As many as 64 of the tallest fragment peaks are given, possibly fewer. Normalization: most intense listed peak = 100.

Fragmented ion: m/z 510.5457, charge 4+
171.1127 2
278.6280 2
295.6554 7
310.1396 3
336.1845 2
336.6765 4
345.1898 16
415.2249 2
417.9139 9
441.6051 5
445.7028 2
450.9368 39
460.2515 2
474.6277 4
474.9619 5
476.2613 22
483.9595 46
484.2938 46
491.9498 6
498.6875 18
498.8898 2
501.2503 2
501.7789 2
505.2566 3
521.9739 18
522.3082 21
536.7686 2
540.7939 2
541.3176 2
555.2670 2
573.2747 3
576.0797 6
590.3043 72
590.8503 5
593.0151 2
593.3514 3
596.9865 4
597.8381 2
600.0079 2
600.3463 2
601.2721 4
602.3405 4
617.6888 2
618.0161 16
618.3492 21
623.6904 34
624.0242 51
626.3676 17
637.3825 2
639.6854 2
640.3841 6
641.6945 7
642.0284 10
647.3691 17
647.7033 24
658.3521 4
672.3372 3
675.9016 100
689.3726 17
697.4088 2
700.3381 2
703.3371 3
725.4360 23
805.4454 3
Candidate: VAAAKVRRAQEAVVNGRPF
ID confidence: very high
Chemical formula: C89H151N31O24
Precursor mass error: -0.6 ppm
Backbone bonds with an ion: 9 of 18
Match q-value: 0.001
Peak assignments: 171.1127 b2, 295.6554 y5^2, 336.6765 y6-NH3^2, 345.1898 y6^2, 417.9139 b12^3, 450.9368 b13^3, 476.2613 y4, 483.9595 b14^3, 484.2938 b14^3+i, 521.9739 b15^3, 522.3082 b15^3+i, 573.2747 y5-NH3, 590.3043 y5, 590.8503 b11^2, 593.0151 b17^3, 593.3514 b17^3+i, 600.0079 y16^3, 600.3463 y16^3+i, 623.6904 y17^3, 624.0242 y17^3+i, 626.3676 b12^2, 647.3691 y18^3, 647.7033 y18^3+i, 675.9016 b13^2, 689.3726 y6, 725.4360 b14^2

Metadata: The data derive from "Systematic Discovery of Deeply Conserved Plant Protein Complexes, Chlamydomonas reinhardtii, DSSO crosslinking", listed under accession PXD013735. Sample origin: Chlamydomonas reinhardtii. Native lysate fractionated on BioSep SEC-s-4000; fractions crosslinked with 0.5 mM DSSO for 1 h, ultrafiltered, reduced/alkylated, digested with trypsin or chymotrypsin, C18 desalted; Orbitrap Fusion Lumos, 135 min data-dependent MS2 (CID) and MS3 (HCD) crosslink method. Experimental condition: run type: fraction series; strain: UTEX 90; material: whole-cell native extract; treatment: DSSO crosslinking (0.5 mM, 1 hour); extract: size exclusion chromatography fraction of native extract; fraction: SEC fraction 15. The protease used was chymotrypsin. Instrument: Orbitrap Fusion Lumos, CID.